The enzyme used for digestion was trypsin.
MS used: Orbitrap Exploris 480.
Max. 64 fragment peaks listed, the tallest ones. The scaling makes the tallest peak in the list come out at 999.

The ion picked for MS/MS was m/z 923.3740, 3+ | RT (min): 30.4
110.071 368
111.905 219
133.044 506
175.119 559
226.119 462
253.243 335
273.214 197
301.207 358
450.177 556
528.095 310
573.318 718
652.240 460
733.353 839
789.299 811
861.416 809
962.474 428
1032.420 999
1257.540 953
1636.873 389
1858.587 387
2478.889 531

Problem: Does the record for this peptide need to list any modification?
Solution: Yes, the peptide has a TMT 6/10/11-plex tag on the N-terminus, carbamidomethylation on C6, carbamidomethylation on C9, carbamidomethylation on C11 and carbamidomethylation on C21.

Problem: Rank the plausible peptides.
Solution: (tmt)-AAGGSC(cam)QTC(cam)DC(cam)NPQGSVHSDC(cam)DR (99%)

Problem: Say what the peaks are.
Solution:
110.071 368 H immonium
111.905 219 none
133.044 506 C(cam) immonium
175.119 559 y_1
226.119 462 internal PQ
253.243 335 none
273.214 197 a_1
301.207 358 b_1
450.177 556 y_3
528.095 310 none
573.318 718 b_5
652.240 460 y_5
733.353 839 b_6
789.299 811 y_6
861.416 809 b_7
962.474 428 b_8
1032.420 999 y_9
1257.540 953 y_11
1636.873 389 none
1858.587 387 none
2478.889 531 none

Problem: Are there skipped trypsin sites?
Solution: Zero missed sites.

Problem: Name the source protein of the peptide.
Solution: Laminin subunit alpha-1 (Lama1, P19137), residues 1508 to 1530.